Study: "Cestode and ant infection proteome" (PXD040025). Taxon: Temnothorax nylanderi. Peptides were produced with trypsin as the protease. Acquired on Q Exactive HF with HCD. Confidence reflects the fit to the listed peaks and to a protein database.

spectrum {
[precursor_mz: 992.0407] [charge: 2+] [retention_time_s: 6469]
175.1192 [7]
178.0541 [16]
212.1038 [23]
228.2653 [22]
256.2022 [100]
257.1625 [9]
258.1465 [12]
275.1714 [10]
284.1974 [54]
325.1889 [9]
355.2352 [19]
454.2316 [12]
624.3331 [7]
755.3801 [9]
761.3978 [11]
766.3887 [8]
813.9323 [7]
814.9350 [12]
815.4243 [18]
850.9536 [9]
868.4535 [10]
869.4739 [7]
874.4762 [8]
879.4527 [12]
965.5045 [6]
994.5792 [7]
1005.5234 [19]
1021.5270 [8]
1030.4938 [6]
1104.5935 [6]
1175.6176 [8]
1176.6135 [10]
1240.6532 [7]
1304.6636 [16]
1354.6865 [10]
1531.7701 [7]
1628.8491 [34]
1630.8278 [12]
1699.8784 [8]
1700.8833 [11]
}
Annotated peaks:
- 212.1038: int(PN)
- 256.2022: a2
- 257.1625: y2-H2O
- 258.1465: y2-NH3
- 275.1714: y2
- 284.1974: b2
- 325.1889: int(PNI)
- 355.2352: b3
- 454.2316: int(PNIE)
- 624.3331: int(PNIEAV)
- 755.3801: y6
- 766.3887: y13^2
- 814.9350: y14^2
- 868.4535: y7
- 1005.5234: y8
- 1104.5935: y9
- 1175.6176: y10
- 1176.6135: y10 iso1
- 1304.6636: y11
- 1531.7701: y13
- 1628.8491: y14
- 1699.8784: y15
- 1700.8833: y15 iso1
Putative peptide: [Carbamidomethyl]-LLAPNIEAVHLFAFDQK (70%) or none of these (30%)
Observed mass: 1982.067 Da